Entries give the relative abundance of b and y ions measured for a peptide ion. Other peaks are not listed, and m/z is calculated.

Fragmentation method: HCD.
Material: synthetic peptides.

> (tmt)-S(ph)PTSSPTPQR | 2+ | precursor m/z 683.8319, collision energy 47
175.119 <999> [y1]
400.230 <440> [y3]
397.169 <420> [b1]
598.331 <290> [y5]
970.495 <290> [y9]
685.363 <140> [y6]
772.395 <140> [y7]
873.442 <110> [y8]
303.178 <50> [y2]
501.278 <40> [y4]

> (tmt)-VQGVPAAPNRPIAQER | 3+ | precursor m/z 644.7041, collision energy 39
613.387 <999> [b4]
175.119 <709> [y1]
514.319 <649> [b3]
713.394 <639> [y6]
329.239 <400> [b1]
660.363 <350> [y12^2]
802.437 <300> [y15^2]
781.477 <260> [b6]
457.297 <220> [b2]
879.497 <170> [b15^2]
738.408 <150> [y14^2]
503.257 <110> [y4]
610.359 <110> [b10^2]
814.975 <100> [b14^2]
540.799 <80> [y9^2]
715.427 <80> [b12^2]
750.946 <70> [b13^2]
576.318 <60> [y10^2]
616.341 <60> [y5]
1319.718 <60> [y12]
709.897 <50> [y13^2]
357.201 <40> [y6^2]
432.220 <40> [y3]
435.251 <40> [y7^2]
1080.591 <40> [y9]
304.162 <30> [y2]
611.836 <30> [y11^2]

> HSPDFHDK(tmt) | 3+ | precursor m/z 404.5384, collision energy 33
491.303 <999> [y2]
314.684 <899> [y3^2]
225.098 <559> [b2]
376.276 <559> [y1]
628.362 <250> [y3]
388.219 <230> [y4^2]
537.775 <220> [y7^2]
494.258 <160> [y6^2]
437.178 <140> [b4]
584.246 <130> [b5]
445.732 <110> [y5^2]
775.430 <80> [y4]

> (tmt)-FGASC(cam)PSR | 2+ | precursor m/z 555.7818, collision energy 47
175.119 <999> [y1]
505.297 <789> [b3]
592.329 <644> [b4]
434.260 <539> [b2]
359.204 <460> [y3]
377.239 <342> [b1]
734.325 <302> [y7]
752.360 <210> [b5]
519.234 <105> [y4]
606.266 <79> [y5]
677.304 <66> [y6]
262.151 <39> [y2]

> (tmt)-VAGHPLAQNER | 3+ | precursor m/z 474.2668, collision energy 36
457.297 <999> [b3]
617.300 <909> [y5]
730.384 <549> [y6]
594.356 <460> [b4]
827.437 <450> [y7]
175.119 <270> [y1]
297.682 <260> [b4^2]
400.276 <240> [b2]
546.263 <180> [y4]
414.222 <170> [y7^2]
329.239 <160> [b1]
418.204 <60> [y3]
304.162 <50> [y2]
346.208 <20> [b5^2]
402.750 <20> [b6^2]
438.269 <20> [b7^2]

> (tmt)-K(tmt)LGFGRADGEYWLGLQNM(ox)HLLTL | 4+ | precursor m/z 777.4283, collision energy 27
651.365 <999> [b13^3]
670.372 <629> [b14^3]
613.670 <579> [b12^3]
233.150 <569> [y2]
708.067 <539> [b15^3]
920.001 <480> [b12^2]
750.753 <410> [b16^3]
826.962 <400> [b11^2]
435.268 <390> [b8^3]
1155.619 <360> [y10]
1005.054 <340> [b14^2]
958.854 <300> [b21^3]
788.767 <290> [b17^3]
976.543 <250> [b13^2]
883.465 <230> [b19^3]
985.514 <200> [y8]
497.289 <190> [b10^3]
857.455 <180> [y7]
837.779 <170> [b18^3]
1061.596 <140> [b15^2]
551.644 <130> [b11^3]
596.377 <120> [y5]

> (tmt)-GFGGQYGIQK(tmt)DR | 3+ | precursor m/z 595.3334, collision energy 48
175.119 <999> [y1]
287.192 <340> [b1]
676.362 <300> [b5]
491.282 <290> [b3]
548.303 <290> [b4]
434.260 <190> [b2]
896.446 <90> [b7]
290.146 <80> [y2]
839.425 <50> [b6]
945.568 <30> [y6]
775.462 <20> [y4]
1108.631 <20> [y7]
324.206 <10> [y3^2]
388.235 <10> [y4^2]
647.404 <10> [y3]
805.441 <10> [b11^2]
1009.530 <10> [b8]
1137.589 <10> [b9]

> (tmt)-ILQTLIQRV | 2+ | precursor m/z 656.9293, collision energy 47
343.254 <999> [b1]
685.445 <729> [b4]
584.397 <699> [b3]
456.338 <579> [b2]
798.529 <260> [b5]
274.187 <140> [y2]
970.604 <130> [y8]
402.246 <110> [y3]
515.330 <80> [y4]
729.462 <80> [y6]
857.520 <70> [y7]
628.414 <60> [y5]
911.613 <40> [b6]
1039.671 <40> [b7]
118.086 <30> [y1]
598.390 <30> [b8^2]
258.169 <20> [y4^2]

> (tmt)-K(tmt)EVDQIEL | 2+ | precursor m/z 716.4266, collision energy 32
465.787 <999> [b4^2]
529.816 <729> [b5^2]
650.879 <330> [b7^2]
586.358 <310> [b6^2]
930.566 <60> [b4]
1058.625 <50> [b5]
132.102 <10> [y1]
261.145 <10> [y2]
815.539 <10> [b3]
1171.709 <10> [b6]